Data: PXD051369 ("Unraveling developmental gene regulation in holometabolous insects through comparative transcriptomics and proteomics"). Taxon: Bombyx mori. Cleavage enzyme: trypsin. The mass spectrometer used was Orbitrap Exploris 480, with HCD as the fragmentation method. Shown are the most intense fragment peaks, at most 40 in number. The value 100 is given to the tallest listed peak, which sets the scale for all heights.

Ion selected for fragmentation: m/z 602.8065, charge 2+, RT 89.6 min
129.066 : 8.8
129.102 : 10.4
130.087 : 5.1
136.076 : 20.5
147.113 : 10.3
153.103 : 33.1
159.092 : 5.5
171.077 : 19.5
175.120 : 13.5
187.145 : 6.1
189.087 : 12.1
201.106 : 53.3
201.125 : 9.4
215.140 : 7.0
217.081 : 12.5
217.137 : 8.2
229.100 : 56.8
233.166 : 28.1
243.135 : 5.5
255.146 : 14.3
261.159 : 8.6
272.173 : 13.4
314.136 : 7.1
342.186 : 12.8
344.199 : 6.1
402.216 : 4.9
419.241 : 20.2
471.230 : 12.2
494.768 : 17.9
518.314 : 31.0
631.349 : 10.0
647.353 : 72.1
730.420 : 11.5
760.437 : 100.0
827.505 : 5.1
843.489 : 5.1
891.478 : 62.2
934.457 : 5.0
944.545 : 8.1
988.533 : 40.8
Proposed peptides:
- TDPMIEVFPR, probability 0.99
Modified residues: none
Chemical formula: C54H85N13O16S
Calculated mass: 1203.5958 Da
Explained intensity: 72%
Annotated peaks: 175.12 (y1); 189.09 (a2); 201.11 (int(PM-CO)); 215.14 (int(IE-CO)); 217.08 (b2); 229.10 (int(PM)); 243.14 (int(IE)); 255.15 (y2-NH3); 272.17 (y2); 314.14 (b3); 342.19 (int(PMI)); 344.20 (int(VFP)); 402.22 (y3-NH3); 419.24 (y3); 471.23 (int(PMIE)); 494.77 (y8 2+); 518.31 (y4); 647.35 (y5); 760.44 (y6); 891.48 (y7); 988.53 (y8)